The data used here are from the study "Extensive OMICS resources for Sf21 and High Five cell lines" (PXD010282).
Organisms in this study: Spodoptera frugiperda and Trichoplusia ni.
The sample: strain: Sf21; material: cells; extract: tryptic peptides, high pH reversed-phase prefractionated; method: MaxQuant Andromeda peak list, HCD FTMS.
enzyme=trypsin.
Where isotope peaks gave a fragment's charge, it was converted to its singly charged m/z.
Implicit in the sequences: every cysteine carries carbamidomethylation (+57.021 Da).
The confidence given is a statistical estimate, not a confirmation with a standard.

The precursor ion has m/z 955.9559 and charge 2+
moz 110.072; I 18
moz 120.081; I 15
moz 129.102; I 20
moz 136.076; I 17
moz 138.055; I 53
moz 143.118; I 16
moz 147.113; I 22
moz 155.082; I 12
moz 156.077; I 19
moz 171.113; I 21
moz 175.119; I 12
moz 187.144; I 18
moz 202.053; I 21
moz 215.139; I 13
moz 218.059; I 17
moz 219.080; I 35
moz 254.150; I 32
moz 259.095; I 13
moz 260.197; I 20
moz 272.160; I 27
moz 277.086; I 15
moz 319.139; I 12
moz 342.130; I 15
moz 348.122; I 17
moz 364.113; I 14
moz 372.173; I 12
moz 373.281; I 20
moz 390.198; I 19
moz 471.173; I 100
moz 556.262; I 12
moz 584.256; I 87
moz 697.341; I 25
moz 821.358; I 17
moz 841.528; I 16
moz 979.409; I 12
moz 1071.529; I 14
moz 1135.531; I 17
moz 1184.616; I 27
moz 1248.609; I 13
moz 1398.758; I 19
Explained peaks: 129.102 is y1-H2O | 147.113 is y1 | 155.082 is b2-CH4SO | 219.080 is b2 | 348.122 is b3 | 390.198 is y3 | 1071.529 is y9-CH4SO | 1135.531 is y9 | 1184.616 is y10-CH4SO | 1248.609 is y10
Proposed sequence: AM(+15.99)ETTILDLQEM(+15.99)INEK (90%)
Elemental formula: C79H135N19O31S2
Calculated monoisotopic mass: 1909.9013 Da
Explained intensity: 22%
Bond coverage: 6 of 15
Measured neutral mass: 1909.897 Da